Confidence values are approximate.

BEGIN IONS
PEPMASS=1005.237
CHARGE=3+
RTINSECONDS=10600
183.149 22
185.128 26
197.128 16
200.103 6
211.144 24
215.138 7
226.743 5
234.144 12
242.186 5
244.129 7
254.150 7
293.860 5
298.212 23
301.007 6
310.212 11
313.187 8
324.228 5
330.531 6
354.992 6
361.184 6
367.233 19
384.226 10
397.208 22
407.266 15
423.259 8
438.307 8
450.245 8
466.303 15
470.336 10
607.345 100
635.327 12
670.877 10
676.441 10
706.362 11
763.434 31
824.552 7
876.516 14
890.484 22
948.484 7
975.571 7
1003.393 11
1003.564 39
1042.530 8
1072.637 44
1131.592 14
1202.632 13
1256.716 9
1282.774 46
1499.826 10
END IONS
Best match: AIIAGAGGAAHLPGVTAAMTPLPVIGVPIYSK (90%)
Elemental formula: C139H229N35O37S | Matched intensity: 74% | Backbone bonds with an ion: 13 of 31 | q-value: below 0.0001 | Protein's organism: Chlorobaculum tepidum | Observed mass: 3012.689 Da
Interpreted peaks: {"183.149": "internal LP-28", "185.128": "b_2", "197.128": "internal PV", "200.103": "internal AGA", "211.144": "internal LP", "234.144": "y_2", "244.129": "internal TAA", "254.150": "internal PGV", "298.212": "b_3", "310.212": "internal LPV", "313.187": "internal IAGA", "367.233": "internal LPGV", "397.208": "y_3", "407.266": "internal PLPV", "466.303": "internal PVIGV", "607.345": "y_5", "763.434": "y_7", "876.516": "y_8", "890.484": "b_11", "975.571": "a_12", "1003.564": "b_12", "1072.637": "y_10", "1256.716": "b_15", "1282.774": "y_12", "1499.826": "b_18"}

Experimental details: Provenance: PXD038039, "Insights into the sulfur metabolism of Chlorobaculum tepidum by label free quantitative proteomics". Derived from Chlorobaculum tepidum TLS. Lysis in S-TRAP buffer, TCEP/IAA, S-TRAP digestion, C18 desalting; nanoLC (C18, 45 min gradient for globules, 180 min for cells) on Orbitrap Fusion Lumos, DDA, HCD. Recorded for this sample: material: whole cell lysate; time: 40 hours post incubation. The protease used was trypsin. Fragmentation type: HCD.